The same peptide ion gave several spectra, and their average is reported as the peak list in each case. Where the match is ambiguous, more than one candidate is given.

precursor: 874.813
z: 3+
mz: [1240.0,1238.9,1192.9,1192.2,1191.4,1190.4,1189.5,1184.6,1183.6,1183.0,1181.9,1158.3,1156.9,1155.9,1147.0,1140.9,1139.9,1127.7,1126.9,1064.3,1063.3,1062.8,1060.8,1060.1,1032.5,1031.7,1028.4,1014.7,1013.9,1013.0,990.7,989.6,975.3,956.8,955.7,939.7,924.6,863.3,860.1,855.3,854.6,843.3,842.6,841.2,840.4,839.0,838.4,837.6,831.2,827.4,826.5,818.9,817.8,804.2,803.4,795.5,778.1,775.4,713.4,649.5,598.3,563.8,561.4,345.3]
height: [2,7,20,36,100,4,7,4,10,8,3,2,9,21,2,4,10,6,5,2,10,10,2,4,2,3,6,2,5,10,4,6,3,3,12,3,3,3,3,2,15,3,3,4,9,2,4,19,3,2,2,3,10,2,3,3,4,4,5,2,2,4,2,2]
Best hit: LKAGEVDLLEEELGHLTTLTDVVK (99%)
Modified residues: none
Molecular formula: C116H196N28O40
Calculated monoisotopic mass: 2621.4164 Da
Bonds covered: 15 of 23
Protein match: Chemotaxis protein CheA (cheA, P07363)
Peak labels: y_3 at 345.3, y_5 at 561.4, b_6 at 598.3, y_7 at 775.4, y_14^2 at 778.1, b_15^2 at 817.8, b_8 at 826.5, y_23^3 at 837.6, y_15^2 at 842.6, b_17^2 at 924.6, b_9 at 939.7, y_17^2 at 955.7, y_9 at 989.6, y_9 13C at 990.7, y_18^2 at 1013.0, b_19^2 at 1031.7, y_19^2 at 1062.8, b_21^2 at 1139.9, y_21^2 at 1155.9, y_11 at 1183.6, y_11 13C at 1184.6, y_22^2 at 1191.4, b_23^2 at 1238.9

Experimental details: Origin (species): Escherichia coli. Fragmentation mode: CID. Fragment tolerance: 0.5 m/z.